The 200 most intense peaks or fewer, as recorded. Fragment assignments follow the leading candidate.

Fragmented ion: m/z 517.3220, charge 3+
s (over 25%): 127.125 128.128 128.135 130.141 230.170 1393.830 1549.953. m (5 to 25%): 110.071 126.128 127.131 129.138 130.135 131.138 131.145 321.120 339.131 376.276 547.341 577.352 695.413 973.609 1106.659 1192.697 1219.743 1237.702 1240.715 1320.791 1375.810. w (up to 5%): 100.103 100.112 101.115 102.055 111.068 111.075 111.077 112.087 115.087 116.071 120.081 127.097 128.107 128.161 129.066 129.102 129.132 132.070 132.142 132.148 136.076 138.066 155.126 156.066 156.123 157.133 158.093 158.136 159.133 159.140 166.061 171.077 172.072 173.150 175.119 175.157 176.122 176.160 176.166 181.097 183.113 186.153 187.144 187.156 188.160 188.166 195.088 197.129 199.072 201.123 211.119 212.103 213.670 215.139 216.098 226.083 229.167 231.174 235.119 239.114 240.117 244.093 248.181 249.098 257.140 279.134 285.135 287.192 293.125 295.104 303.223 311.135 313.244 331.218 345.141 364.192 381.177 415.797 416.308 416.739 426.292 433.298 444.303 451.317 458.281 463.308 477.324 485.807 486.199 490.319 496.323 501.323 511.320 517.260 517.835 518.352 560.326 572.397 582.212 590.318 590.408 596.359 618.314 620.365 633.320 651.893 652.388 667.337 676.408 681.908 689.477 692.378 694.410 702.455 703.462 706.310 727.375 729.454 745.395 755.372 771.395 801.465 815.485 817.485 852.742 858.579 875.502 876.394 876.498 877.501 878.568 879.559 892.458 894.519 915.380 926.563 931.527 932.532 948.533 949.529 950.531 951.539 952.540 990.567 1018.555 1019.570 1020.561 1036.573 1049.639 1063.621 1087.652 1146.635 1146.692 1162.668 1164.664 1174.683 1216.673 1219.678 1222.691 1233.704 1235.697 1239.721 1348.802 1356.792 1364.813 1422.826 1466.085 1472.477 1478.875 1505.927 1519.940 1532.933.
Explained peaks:
126.128 reporter ion
127.125 reporter ion
127.131 reporter ion
128.128 reporter ion
128.135 reporter ion
129.132 reporter ion
129.138 reporter ion
130.135 reporter ion
130.141 reporter ion
131.138 reporter ion
131.145 reporter ion
132.142 reporter ion 13C
132.148 reporter ion 13C
230.170 whole tag
231.174 whole tag 13C
303.223 a1
331.218 b1
376.276 y1
416.308 a2
426.292 b2-H2O
444.303 b2
463.308 y2
501.323 b3
511.320 parent-H2O+++
560.326 y3-NH3
577.352 y3
692.378 y4
858.579 b4
973.609 b5
1049.639 y5
1087.652 b6
1106.659 y6
1146.692 a7
1174.683 b7
1219.743 y7
1549.953 parent
Assignment: (tmt)-TLGK(tmt)DNSK(tmt) (fairly confident)
Mods: a TMT 6/10/11-plex tag on the N-terminus, a TMT 6/10/11-plex tag on K4 and a TMT 6/10/11-plex tag on K8 | Formula: C59[13C]12H123N14[15N]3O20 | Share of listed intensity explained: 58% | Backbone bonds with an ion: 7 of 7 | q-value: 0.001 | Stretches of unproven order: none

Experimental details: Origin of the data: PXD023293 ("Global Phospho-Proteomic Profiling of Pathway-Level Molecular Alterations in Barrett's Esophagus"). Sample origin: Homo sapiens. Proteolytic enzyme: trypsin. Source instrument: Q Exactive HF-X. Fragment m/z values are singly charged equivalents where a charge could be assigned, and as recorded otherwise.